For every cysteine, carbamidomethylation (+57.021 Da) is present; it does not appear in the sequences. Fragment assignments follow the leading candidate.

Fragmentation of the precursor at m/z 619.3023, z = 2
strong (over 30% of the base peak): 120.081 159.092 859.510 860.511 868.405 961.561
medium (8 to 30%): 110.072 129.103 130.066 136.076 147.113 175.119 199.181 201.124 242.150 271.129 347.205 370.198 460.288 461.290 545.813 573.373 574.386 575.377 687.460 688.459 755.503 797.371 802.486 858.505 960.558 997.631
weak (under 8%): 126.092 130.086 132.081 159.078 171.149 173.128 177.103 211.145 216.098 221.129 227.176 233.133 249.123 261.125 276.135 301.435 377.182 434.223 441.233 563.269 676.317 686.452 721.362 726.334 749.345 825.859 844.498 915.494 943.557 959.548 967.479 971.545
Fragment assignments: y1-18 at 129.103; y1-17 at 130.086; imm Y at 136.076; y1 at 147.113; b2 at 271.129; b3 at 370.198; y4 at 434.223; b4 at 441.233; y5 at 563.269; y6 at 726.334; y7 at 797.371; y8 at 868.405; y9 at 967.479
Proposed sequence: [+27.9949]-ELVAAYEAESK
Certainty: 0.85
Molecular formula: C54H84N12O21; Calculated mass: 1236.5874 Da; Error: +2.1 ppm; Neutral mass: 1236.590 Da

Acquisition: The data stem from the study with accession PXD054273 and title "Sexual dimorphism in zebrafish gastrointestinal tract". Origin (species): Danio rerio. Recorded for this sample: material: gastrointestinal tract. Protease for the digest: trypsin. The instrument was Q Exactive HF, and the fragmentation method was HCD.